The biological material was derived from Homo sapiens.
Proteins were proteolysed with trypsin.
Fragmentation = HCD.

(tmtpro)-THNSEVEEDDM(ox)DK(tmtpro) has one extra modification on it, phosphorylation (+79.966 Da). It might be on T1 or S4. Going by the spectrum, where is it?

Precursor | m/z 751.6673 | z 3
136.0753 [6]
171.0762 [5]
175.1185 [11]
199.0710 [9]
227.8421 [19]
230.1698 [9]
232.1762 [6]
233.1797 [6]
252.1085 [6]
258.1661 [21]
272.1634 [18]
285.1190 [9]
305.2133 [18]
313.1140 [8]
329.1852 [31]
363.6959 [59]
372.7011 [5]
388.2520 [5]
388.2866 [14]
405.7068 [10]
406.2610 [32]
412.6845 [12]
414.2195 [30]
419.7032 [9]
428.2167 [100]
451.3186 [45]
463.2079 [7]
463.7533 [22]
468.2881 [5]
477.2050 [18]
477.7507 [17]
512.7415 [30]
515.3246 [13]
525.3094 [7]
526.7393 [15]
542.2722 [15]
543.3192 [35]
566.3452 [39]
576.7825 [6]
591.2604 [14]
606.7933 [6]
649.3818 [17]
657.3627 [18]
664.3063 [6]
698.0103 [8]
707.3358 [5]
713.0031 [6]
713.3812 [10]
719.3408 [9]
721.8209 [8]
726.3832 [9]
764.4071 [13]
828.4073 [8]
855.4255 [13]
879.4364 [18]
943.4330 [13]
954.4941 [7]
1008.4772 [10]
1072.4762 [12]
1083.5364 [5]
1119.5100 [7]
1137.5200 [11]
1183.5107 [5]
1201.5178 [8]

Site assignment: S4 ((tmtpro)-THNS(ph)EVEEDDM(ox)DK(tmtpro)). Ion(s) b3 2+ at 329.1852, b1 at 406.2610 and b2 at 543.3192: match for S4, no match for T1.

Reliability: 0.99
Peak identities: 428.2167 (b5-H3PO4 2+); 363.6959 (b4-H3PO4 2+); 451.3186 (y1); 566.3452 (y2); 543.3192 (b2); 406.2610 (b1); 329.1852 (b3 2+); 477.2050 (b5 2+); 657.3627 (b3); 305.2133 (cleaved tag); 879.4364 (y5-CH4SO); 272.1634 (b2 2+); 477.7507 (b6-H3PO4 2+); 649.3818 (y3-CH4SO); 526.7393 (b6 2+); 542.2722 (b7-H3PO4 2+); 591.2604 (b7 2+); 764.4071 (y4-CH4SO); 943.4330 (y5); 515.3246 (a2); 855.4255 (b5-H3PO4); 1072.4762 (y6); 412.6845 (b4 2+); 1137.5200 (y7-CH4SO); 1008.4772 (y6-CH4SO); 713.3812 (y3); 726.3832 (b4-H3PO4); 1201.5178 (y7); 828.4073 (y4); 721.8209 (b10-H3PO4 2+); 954.4941 (b6-H3PO4); 525.3094 (b2-H2O); 664.3063 (b9-H3PO4 2+); 252.1085 (int. HN); 606.7933 (b8-H3PO4 2+); 1183.5107 (y7-H2O); 1083.5364 (b7-H3PO4)